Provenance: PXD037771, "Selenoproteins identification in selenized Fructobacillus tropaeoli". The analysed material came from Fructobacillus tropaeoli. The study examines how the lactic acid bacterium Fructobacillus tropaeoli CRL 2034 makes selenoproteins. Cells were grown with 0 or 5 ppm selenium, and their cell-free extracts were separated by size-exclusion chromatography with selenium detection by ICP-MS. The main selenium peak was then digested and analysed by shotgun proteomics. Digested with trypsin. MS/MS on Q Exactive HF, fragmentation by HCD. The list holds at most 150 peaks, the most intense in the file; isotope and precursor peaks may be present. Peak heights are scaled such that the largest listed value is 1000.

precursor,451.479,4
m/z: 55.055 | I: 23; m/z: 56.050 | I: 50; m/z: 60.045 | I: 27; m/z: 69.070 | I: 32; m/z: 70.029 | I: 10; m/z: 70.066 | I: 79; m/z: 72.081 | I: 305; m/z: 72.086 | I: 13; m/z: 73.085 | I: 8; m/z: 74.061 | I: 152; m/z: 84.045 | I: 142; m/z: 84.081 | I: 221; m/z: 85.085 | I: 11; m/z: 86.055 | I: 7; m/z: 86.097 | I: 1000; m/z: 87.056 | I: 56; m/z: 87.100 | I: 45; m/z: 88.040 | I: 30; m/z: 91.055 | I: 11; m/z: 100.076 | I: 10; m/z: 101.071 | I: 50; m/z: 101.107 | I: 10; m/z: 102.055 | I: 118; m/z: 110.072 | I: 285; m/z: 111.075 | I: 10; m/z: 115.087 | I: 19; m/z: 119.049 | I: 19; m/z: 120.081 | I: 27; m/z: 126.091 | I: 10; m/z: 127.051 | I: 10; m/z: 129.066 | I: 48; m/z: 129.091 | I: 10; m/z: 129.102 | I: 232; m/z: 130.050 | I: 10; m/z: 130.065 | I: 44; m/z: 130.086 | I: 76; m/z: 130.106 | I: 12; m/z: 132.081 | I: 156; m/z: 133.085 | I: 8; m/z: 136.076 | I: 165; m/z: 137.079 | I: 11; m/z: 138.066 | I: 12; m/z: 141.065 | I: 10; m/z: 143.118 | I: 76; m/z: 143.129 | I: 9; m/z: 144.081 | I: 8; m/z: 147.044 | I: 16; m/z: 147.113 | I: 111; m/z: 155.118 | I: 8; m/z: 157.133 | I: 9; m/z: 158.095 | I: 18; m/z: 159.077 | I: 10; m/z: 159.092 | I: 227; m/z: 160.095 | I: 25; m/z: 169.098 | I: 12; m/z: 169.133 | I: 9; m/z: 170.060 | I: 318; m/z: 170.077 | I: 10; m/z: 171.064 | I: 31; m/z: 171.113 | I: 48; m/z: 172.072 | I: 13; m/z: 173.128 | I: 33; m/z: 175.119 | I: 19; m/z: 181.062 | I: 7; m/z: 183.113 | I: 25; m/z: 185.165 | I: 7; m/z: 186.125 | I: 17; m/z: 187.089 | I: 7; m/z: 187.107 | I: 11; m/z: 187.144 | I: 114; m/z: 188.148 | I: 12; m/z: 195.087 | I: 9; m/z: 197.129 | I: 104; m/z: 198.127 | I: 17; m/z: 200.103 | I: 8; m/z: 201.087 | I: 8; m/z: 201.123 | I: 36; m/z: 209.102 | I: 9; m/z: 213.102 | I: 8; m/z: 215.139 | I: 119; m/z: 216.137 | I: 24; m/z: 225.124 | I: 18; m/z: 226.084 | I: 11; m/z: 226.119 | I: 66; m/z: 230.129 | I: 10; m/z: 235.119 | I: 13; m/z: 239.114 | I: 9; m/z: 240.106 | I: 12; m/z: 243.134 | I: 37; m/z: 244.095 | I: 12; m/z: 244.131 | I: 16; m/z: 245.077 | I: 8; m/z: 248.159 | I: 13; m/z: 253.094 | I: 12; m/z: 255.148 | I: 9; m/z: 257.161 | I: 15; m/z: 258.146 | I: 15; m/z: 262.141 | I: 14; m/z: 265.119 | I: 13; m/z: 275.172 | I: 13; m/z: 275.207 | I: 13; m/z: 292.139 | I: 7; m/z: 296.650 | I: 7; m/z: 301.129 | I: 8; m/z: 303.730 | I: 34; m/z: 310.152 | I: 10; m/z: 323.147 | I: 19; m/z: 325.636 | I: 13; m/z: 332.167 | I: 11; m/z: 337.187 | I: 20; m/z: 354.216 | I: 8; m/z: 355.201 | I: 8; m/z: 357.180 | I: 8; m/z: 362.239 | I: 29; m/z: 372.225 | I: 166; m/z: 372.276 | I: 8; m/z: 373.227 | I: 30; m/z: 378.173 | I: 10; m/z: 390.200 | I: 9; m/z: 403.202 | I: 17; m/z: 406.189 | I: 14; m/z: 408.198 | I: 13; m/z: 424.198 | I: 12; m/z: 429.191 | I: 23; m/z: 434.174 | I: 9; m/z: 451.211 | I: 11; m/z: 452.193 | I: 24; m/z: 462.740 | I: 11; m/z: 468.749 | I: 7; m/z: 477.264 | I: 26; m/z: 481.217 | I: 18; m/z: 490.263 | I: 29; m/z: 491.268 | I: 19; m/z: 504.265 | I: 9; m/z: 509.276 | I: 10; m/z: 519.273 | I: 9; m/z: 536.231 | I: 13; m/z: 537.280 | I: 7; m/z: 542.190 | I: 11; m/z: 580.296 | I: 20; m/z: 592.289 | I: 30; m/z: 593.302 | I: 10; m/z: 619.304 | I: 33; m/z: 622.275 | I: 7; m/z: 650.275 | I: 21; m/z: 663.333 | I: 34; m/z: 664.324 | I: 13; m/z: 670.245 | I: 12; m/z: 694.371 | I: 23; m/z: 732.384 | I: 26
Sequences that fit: {"WATHGNVTIENAHPQK": "90%"}
PTMs: none | Chemical formula: C79H119N25O24 | Monoisotopic mass: 1801.8860 Da | Neutral mass: 1801.887 Da
Interpreted peaks: y(1) = 147.113, y(1)^2 = 74.061, y(2) = 275.172, y(3) = 372.225, y(4)^2 = 255.148, y(6) = 694.371, y(8)^2 = 468.749, y(9)^2 = 519.273, y(1)-H2O = 129.102, y(1)-NH3 = 130.086, y(2)-H2O = 257.161, y(2)-NH3 = 258.146, y(3)-H2O = 354.216, y(3)-NH3 = 355.201, y(7)-H2O^2 = 403.202, b(6)-NH3 = 650.275, b(6)-NH3^2 = 325.636, a(2) = 230.129, int(GN) = 172.072, int(VT-CO) = 173.128, int(VT-H2O) = 183.113, int(TI-CO) = 187.144, int(HG) = 195.087, int(TI-H2O) = 197.129, int(VT) = 201.123, int(AH) = 209.102, int(TI) = 215.139, int(IE-H2O) = 225.124, int(EN-H2O) = 226.084, int(PQ) = 226.119, int(HP) = 235.119, int(TH) = 239.114, int(IE) = 243.134, int(EN) = 244.095, int(ATH-H2O) = 292.139, int(ATH) = 310.152, int(NAH) = 323.147, int(IEN) = 357.180, int(HGNV) = 408.198, int(ENAH) = 452.193, imm P = 70.066, imm V = 72.081, imm E-H2O = 84.045, imm K-NH3 = 84.081, imm L/I = 86.097, imm N = 87.056, imm Q = 101.071, imm K = 101.107, imm E = 102.055, imm H = 110.072, imm W = 159.092, imm V isotope = 73.085, imm K-NH3 isotope = 85.085, imm L/I isotope = 87.100, imm H isotope = 111.075, imm W isotope = 160.095, int(TI-CO) isotope = 188.148, y(3) isotope = 373.227